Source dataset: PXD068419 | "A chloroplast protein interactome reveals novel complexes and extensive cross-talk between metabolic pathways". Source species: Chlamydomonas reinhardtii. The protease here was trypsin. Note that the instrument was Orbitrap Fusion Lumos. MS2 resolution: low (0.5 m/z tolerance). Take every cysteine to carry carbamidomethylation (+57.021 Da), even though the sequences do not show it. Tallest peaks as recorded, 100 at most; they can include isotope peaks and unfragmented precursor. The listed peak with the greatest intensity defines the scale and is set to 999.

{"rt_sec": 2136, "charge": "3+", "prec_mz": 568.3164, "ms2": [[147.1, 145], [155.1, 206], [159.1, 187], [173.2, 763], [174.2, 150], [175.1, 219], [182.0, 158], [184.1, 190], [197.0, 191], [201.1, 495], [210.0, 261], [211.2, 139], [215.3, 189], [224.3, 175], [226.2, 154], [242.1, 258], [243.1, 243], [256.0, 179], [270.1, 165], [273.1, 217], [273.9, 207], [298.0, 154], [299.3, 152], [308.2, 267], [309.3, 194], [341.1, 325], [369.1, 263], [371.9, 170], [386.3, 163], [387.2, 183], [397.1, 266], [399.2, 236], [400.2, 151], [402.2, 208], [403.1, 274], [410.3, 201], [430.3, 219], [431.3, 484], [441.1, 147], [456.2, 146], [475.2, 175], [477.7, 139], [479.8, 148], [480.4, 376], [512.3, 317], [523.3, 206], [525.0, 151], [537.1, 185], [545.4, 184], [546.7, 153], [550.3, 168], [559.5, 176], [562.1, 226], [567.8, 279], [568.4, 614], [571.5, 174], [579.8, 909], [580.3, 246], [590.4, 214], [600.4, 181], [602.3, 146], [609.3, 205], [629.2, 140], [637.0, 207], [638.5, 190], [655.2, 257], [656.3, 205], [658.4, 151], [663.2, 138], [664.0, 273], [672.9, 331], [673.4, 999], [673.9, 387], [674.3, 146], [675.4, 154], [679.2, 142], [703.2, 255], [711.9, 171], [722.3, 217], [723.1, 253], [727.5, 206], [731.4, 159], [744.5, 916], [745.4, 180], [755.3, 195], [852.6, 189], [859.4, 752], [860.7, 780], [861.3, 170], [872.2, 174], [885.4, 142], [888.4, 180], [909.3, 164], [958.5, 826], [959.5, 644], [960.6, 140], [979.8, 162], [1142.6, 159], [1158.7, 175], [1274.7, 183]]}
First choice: ASTVADSIVDALEKRK
Reliability: 0.99
Elemental formula: C72H127N21O26
Explained intensity: 30%
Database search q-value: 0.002
Protein match: Small ribosomal subunit protein uS3c (rps3, Q08365)
Protein positions: 612-627
Observed mass: 1701.927 Da
Stretches of unproven order: A1-S2, S7-I8, L12-E13, K14-R15
Fragment matches: 147.1 is y1, 431.3 is y3, 673.4 is y5, 744.5 is y6, 859.4 is y7, 958.5 is y8, 479.8 is y8^2, 1158.7 is y10, 579.8 is y10^2, 672.9 is y12^2, 722.3 is y13^2, 159.1 is b2, 430.3 is b5, 480.4 is b10^2, 637.0 is b13^2, 341.1 is b4-H2O, 959.5 is y8 M+1